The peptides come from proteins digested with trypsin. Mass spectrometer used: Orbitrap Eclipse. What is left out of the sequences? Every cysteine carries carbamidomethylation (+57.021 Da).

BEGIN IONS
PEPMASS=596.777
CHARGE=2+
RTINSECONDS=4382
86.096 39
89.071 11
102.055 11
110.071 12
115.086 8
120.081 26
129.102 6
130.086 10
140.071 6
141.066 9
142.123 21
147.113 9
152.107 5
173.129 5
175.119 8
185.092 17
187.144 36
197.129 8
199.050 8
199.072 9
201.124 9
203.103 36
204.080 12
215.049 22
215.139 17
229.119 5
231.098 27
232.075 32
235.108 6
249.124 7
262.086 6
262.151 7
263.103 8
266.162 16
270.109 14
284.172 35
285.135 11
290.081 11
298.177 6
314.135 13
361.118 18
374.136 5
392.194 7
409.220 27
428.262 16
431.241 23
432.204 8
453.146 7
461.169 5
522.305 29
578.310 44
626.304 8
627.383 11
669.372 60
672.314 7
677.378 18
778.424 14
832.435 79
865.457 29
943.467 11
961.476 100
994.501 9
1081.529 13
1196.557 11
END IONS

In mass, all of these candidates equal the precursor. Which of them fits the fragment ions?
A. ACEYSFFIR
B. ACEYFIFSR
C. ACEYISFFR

Which one? B, ACEYFIFSR.

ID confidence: 0.99
Interpreted peaks: 175.119 [y1]; 262.151 [y2]; 409.220 [y3]; 522.305 [y4]; 669.372 [y5]; 832.435 [y6]; 961.476 [y7]; 232.075 [b2]; 361.118 [b3]; 392.194 [y3-NH3]; 943.467 [y7-H2O]; 204.080 [a2]; 235.108 [FS internal]; 262.086 [CE-CO internal]; 290.081 [CE internal]; 453.146 [CEY internal]; 86.096 [imm(L/I)]; 102.055 [imm(E)]; 120.081 [imm(F)]
Probably co-isolated: ITTEFDSESTVFFHK [z=3] - 147.113 [y1]; 215.139 [b2]; 284.172 [y2]; 431.241 [y3]; 578.310 [y4]; 677.378 [y5]; 778.424 [y6]; 865.457 [y7]; 994.501 [y8]; 1081.529 [y9]; 1196.557 [y10]